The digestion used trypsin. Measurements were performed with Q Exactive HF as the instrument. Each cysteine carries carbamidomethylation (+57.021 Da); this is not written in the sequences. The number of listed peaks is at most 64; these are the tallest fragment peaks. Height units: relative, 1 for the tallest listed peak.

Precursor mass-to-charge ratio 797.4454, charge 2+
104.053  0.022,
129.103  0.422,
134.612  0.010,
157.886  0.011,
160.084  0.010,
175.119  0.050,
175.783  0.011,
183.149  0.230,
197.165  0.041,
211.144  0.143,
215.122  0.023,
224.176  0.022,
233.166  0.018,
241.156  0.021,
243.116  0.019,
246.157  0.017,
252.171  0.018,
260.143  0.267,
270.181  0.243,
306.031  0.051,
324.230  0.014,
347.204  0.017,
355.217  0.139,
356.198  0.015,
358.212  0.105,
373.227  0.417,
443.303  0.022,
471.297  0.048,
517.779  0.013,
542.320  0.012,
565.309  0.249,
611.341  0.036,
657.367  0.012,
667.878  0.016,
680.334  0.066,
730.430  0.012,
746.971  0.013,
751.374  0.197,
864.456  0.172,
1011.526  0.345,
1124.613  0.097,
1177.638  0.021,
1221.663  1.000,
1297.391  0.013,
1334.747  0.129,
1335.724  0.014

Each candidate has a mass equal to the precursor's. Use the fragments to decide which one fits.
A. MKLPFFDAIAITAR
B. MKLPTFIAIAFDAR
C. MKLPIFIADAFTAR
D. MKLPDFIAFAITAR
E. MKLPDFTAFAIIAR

C, sequence MKLPIFIADAFTAR. For the b and y ions, the match counts are 10 for A, 9 for B, 16 for C, 10 for D and 9 for E.

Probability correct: 99%
Peak identities: immonium M at 104.053 | y1 at 175.119 | LP-CO internal at 183.149 | LP internal at 211.144 | b2-NH3 at 243.116 | y2 at 246.157 | b2 at 260.143 | LPI internal at 324.230 | y3 at 347.204 | b3-H2O at 355.217 | b3-NH3 at 356.198 | PIF internal at 358.212 | b3 at 373.227 | LPIF internal at 471.297 | y5 at 565.309 | y11^2+ at 611.341 | y12^2+ at 667.878 | y6 at 680.334 | b6 at 730.430 | y7 at 751.374 | y8 at 864.456 | y9 at 1011.526 | y10 at 1124.613 | y11 at 1221.663 | y12 at 1334.747